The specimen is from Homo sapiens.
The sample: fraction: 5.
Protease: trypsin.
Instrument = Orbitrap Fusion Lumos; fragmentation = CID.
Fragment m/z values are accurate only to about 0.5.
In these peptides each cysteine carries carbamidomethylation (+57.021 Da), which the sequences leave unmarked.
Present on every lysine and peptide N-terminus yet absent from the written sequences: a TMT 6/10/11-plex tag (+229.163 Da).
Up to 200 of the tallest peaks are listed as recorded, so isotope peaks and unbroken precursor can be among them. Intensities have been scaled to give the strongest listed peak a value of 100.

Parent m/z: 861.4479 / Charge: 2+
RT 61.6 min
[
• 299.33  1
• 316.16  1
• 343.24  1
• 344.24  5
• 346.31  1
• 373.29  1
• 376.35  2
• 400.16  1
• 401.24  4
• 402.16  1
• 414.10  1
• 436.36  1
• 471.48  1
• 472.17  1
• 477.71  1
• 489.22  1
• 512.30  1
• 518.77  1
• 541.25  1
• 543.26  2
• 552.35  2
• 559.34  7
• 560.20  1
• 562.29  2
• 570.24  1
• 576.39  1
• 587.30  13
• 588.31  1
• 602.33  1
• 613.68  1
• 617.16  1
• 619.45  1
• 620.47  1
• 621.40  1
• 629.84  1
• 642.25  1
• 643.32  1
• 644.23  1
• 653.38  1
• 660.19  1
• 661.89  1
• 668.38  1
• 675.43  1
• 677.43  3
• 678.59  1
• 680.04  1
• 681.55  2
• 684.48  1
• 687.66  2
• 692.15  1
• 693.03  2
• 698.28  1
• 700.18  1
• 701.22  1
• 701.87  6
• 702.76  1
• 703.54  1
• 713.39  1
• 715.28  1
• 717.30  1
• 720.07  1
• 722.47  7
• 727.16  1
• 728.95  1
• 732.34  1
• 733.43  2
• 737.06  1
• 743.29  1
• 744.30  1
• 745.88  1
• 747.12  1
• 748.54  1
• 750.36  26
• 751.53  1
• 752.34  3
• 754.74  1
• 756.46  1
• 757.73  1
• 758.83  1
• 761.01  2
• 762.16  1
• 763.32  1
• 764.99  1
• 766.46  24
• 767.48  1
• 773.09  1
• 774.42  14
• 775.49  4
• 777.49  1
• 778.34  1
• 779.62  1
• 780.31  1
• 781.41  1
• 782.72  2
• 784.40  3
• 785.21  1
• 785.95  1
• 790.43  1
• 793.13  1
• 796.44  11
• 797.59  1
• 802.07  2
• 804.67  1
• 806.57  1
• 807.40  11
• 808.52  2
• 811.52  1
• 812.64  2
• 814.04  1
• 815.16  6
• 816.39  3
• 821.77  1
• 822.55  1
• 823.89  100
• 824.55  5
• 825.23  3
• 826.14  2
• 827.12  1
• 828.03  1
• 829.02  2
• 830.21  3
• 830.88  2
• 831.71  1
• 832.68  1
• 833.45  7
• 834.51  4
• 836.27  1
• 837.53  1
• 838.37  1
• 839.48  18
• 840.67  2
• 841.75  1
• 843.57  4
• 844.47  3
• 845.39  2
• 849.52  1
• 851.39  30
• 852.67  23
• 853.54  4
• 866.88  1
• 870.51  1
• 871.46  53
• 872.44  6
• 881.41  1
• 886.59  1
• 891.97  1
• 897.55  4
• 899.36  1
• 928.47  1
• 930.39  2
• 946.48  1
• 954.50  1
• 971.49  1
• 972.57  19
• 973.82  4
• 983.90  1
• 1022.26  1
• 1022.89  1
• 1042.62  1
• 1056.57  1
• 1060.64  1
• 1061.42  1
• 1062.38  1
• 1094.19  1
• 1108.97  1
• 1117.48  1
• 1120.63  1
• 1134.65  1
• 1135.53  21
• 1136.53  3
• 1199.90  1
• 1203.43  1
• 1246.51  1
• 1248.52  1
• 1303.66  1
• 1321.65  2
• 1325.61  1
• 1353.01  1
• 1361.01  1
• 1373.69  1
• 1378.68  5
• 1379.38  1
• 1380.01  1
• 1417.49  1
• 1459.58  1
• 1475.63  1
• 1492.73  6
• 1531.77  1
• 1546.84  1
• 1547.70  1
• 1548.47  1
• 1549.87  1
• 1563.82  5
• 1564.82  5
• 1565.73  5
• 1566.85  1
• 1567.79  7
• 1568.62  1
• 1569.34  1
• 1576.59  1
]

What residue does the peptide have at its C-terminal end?
The residue is glycine (G).

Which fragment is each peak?
y4 (677.43), y5 (774.42), y6 (871.46), y7 (972.57), y8 (1135.53), y9 (1321.65), y10 (1378.68), b1 (344.24), b2 (401.24), b3 (587.30), b4 (750.36), b5 (851.39), b8 2+ (701.87), b9 2+ (766.46), b10 2+ (823.89), b5-H2O (833.45), a3 (559.34), a4 (722.47), precursor-H2O 2+ (852.67), b2 iso1 (402.16), b3 iso1 (588.31), y4 iso1 (678.59), b4 iso1 (751.53), y5 iso1 (775.49), y6 iso1 (872.44), y8 iso1 (1136.53)

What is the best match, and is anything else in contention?
NGWYTPPKEDG
Chance of being right: 0.99

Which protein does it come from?
Ubiquitin-conjugating enzyme E2 Q1 (UBE2Q1, Q7Z7E8), residues 412 to 422; the same sequence is also encoded elsewhere (other genes: 1).

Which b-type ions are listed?
b1, b2, b3, b4, b5, b8, b9 and b10.